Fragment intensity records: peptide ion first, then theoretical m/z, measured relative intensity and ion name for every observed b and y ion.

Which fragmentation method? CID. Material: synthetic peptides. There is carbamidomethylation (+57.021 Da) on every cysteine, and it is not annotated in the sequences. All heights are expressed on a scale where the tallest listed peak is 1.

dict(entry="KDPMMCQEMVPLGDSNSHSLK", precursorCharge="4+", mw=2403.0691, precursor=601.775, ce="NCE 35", peak_list=[
    (171.095,0.003,"b3(2+)"),
    (191.111,0.006,"y5(3+)"),
    (229.126,0.022,"y6(3+)"),
    (236.615,0.005,"b4(2+)"),
    (244.129,0.036,"b2"),
    (258.136,0.030,"y7(3+)"),
    (260.197,0.019,"y2"),
    (286.164,0.021,"y5(2+)"),
    (296.479,0.017,"y8(3+)"),
    (302.135,0.022,"b5(2+)"),
    (315.486,0.030,"y9(3+)"),
    (341.182,0.060,"b3"),
    (343.185,0.028,"y6(2+)"),
    (347.229,0.017,"y3"),
    (353.181,0.023,"y10(3+)"),
    (382.150,0.075,"b6(2+)"),
    (385.532,0.201,"y11(3+)"),
    (418.554,0.034,"y12(3+)"),
    (444.215,0.033,"y8(2+)"),
    (446.180,0.129,"b7(2+)"),
    (462.234,0.040,"y13(3+)"),
    (472.222,0.161,"b4"),
    (484.288,0.051,"y4"),
    (505.249,0.064,"y14(3+)"),
    (510.701,0.315,"b8(2+)"),
    (529.267,0.090,"y10(2+)"),
    (547.935,0.184,"y15(3+)"),
    (571.320,0.136,"y5"),
    (576.221,0.209,"b9(2+)"),
    (577.794,1.000,"y11(2+)"),
    (603.263,0.003,"b5"),
    (625.755,0.161,"b10(2+)"),
    (627.328,0.199,"y12(2+)"),
    (644.959,0.119,"y17(3+)"),
    (674.282,0.056,"b11(2+)"),
    (685.363,0.030,"y6"),
    (686.623,0.060,"b18(3+)"),
    (688.639,0.084,"y18(3+)"),
    (692.848,0.532,"y13(2+)"),
    (715.634,0.146,"b19(3+)"),
    (720.990,0.159,"y19(3+)"),
    (730.824,0.039,"b12(2+)"),
    (753.328,0.045,"b20(3+)"),
    (757.369,0.384,"y14(2+)"),
    (759.332,0.121,"y20(3+)"),
    (759.335,0.121,"b13(2+)"),
    (763.294,0.095,"b6"),
    (772.395,0.103,"y7"),
    (816.848,0.057,"b14(2+)"),
    (821.399,0.209,"y15(2+)"),
    (860.364,0.016,"b15(2+)"),
    (887.422,0.014,"y8"),
    (891.352,0.024,"b7"),
    (901.414,0.028,"y16(2+)"),
    (917.386,0.013,"b16(2+)"),
    (944.443,0.034,"y9"),
    (960.902,0.022,"b17(2+)"),
    (1020.395,0.019,"b8"),
    (1029.431,0.008,"b18(2+)"),
    (1032.454,0.003,"y18(2+)"),
    (1057.527,0.016,"y10"),
    (1072.947,0.015,"b19(2+)"),
    (1138.494,0.001,"y20(2+)"),
    (1151.435,0.007,"b9"),
    (1154.580,0.003,"y11"),
    (1250.504,0.020,"b10")
])

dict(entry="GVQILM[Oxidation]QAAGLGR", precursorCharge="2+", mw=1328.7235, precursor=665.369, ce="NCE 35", peak_list=[
    (232.140,0.452,"y2"),
    (285.156,0.105,"b3"),
    (345.224,0.115,"y3"),
    (398.240,0.120,"b4"),
    (402.246,0.619,"y4"),
    (410.211,0.009,"y8(2+)"),
    (473.283,0.348,"y5"),
    (511.324,0.163,"b5"),
    (523.295,0.029,"y10(2+)"),
    (544.320,0.192,"y6"),
    (587.324,0.327,"y11(2+)"),
    (636.858,0.332,"y12(2+)"),
    (658.359,0.074,"b6"),
    (672.379,0.122,"y7"),
    (786.418,0.119,"b7"),
    (819.414,0.358,"y8"),
    (857.455,0.266,"b8"),
    (928.492,0.505,"b9"),
    (932.498,0.294,"y9"),
    (985.514,0.132,"b10"),
    (1045.582,0.147,"y10"),
    (1098.598,1.000,"b11"),
    (1155.619,0.091,"b12"),
    (1173.641,0.007,"y11")
])

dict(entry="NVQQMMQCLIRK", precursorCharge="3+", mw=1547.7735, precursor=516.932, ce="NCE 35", peak_list=[
    (147.113,0.001,"y1"),
    (152.111,0.001,"y2(2+)"),
    (208.653,0.001,"y3(2+)"),
    (214.119,0.050,"b2"),
    (265.195,0.001,"y4(2+)"),
    (303.214,0.002,"y2"),
    (342.177,0.012,"b3"),
    (345.210,0.002,"y5(2+)"),
    (409.239,0.005,"y6(2+)"),
    (416.298,0.001,"y3"),
    (470.236,0.003,"b4"),
    (474.760,0.018,"y7(2+)"),
    (529.382,0.002,"y4"),
    (540.280,0.021,"y8(2+)"),
    (601.276,0.003,"b5"),
    (604.309,0.075,"y9(2+)"),
    (668.338,1.000,"y10(2+)"),
    (689.413,0.002,"y5"),
    (701.841,0.001,"b11(2+)"),
    (717.873,0.025,"y11(2+)"),
    (732.317,0.002,"b6"),
    (817.471,0.001,"y6"),
    (860.375,0.001,"b7"),
    (948.512,0.001,"y7"),
    (1020.406,0.001,"b8"),
    (1079.552,0.001,"y8"),
    (1207.611,0.001,"y9")
])

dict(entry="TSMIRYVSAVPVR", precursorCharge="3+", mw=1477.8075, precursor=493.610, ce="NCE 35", peak_list=[
    (175.119,0.012,"y1"),
    (186.124,0.047,"y3(2+)"),
    (189.087,0.101,"b2"),
    (235.658,0.055,"y4(2+)"),
    (271.176,0.010,"y5(2+)"),
    (274.187,0.019,"y2"),
    (295.160,0.009,"b5(2+)"),
    (314.692,0.118,"y6(2+)"),
    (320.127,0.020,"b3"),
    (364.227,0.023,"y7(2+)"),
    (371.240,1.000,"y3"),
    (376.692,0.047,"b6(2+)"),
    (426.226,0.661,"b7(2+)"),
    (433.212,0.018,"b4"),
    (445.758,0.012,"y8(2+)"),
    (469.742,0.097,"b8(2+)"),
    (470.309,0.313,"y4"),
    (505.260,0.209,"b9(2+)"),
    (523.809,0.193,"y9(2+)"),
    (541.346,0.429,"y5"),
    (554.795,0.374,"b10(2+)"),
    (580.351,0.262,"y10(2+)"),
    (589.313,0.047,"b5"),
    (628.378,0.848,"y6"),
    (645.871,0.768,"y11(2+)"),
    (652.855,0.003,"b12(2+)"),
    (689.387,0.148,"y12(2+)"),
    (727.446,0.013,"y7"),
    (752.376,0.057,"b6"),
    (851.444,0.101,"b7"),
    (890.509,0.007,"y8"),
    (938.476,0.020,"b8"),
    (1009.514,0.123,"b9"),
    (1046.611,0.002,"y9"),
    (1108.582,0.016,"b10")
])

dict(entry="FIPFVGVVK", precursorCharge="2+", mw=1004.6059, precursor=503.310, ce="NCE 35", peak_list=[
    (147.113,0.001,"y1"),
    (246.181,0.005,"y2"),
    (251.173,0.001,"y5(2+)"),
    (261.160,0.308,"b2"),
    (345.250,0.004,"y3"),
    (358.213,0.004,"b3"),
    (373.234,0.877,"y7(2+)"),
    (402.271,0.013,"y4"),
    (429.776,0.007,"y8(2+)"),
    (505.281,0.001,"b4"),
    (604.349,0.010,"b5"),
    (648.408,0.011,"y6"),
    (661.371,0.003,"b6"),
    (745.461,1.000,"y7"),
    (760.439,0.006,"b7"),
    (858.545,0.002,"y8"),
    (859.508,0.005,"b8")
])

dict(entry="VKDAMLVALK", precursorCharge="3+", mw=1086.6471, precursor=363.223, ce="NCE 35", peak_list=[
    (114.589,0.001,"b2(2+)"),
    (147.113,0.042,"y1"),
    (166.121,0.011,"y3(2+)"),
    (172.102,0.002,"b3(2+)"),
    (207.621,0.008,"b4(2+)"),
    (215.655,0.330,"y4(2+)"),
    (228.171,0.010,"b2"),
    (260.197,0.108,"y2"),
    (272.197,0.317,"y5(2+)"),
    (273.141,0.221,"b5(2+)"),
    (329.683,0.584,"b6(2+)"),
    (331.234,0.745,"y3"),
    (337.717,0.024,"y6(2+)"),
    (343.198,0.035,"b3"),
    (373.236,0.004,"y7(2+)"),
    (379.217,0.270,"b7(2+)"),
    (414.736,0.191,"b8(2+)"),
    (430.302,1.000,"y4"),
    (494.797,0.090,"y9(2+)"),
    (543.386,0.343,"y5"),
    (545.275,0.330,"b5"),
    (658.359,0.293,"b6"),
    (674.427,0.006,"y6"),
    (745.464,0.001,"y7"),
    (757.428,0.009,"b7"),
    (828.465,0.005,"b8"),
    (860.491,0.001,"y8")
])